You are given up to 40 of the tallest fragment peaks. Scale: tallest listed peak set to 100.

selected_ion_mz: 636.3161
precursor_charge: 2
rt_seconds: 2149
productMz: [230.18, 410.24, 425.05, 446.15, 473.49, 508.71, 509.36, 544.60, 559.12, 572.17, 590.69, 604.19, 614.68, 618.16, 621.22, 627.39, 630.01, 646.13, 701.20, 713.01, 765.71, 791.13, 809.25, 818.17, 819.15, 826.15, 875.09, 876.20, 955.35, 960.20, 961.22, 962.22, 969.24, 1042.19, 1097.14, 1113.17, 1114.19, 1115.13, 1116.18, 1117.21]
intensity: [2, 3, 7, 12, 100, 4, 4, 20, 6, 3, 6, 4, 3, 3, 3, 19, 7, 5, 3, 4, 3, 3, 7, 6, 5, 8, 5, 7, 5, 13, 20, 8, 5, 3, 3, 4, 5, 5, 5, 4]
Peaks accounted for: {"y6": 826.15, "y7": 955.35, "b2": 446.15, "b3": 559.12, "b4": 646.13, "b5": 809.25, "b6": 969.24, "b5-H2O": 791.13, "a4": 618.16, "precursor-H2O^2+": 627.39}
Peptide matches: {"(+229.16)-SEISYC(+57.02)QR": "99%"}
Mods: a TMT 6/10/11-plex tag on the N-terminus and carbamidomethylation on C6 | Molecular formula: C50[13C]4H87N14[15N]O18S | Theoretical neutral mass: 1270.6179 Da | Share of listed intensity explained: 21% | Source protein: ATP-dependent RNA helicase DHX29 (Dhx29, Q6PGC1) | Organism: Mus musculus | Observed mass: 1270.618 Da

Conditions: The analysed material came from Mus musculus. Cleavage enzyme: trypsin. The fragmentation method was CID. Fragment m/z values are accurate only to about 0.5.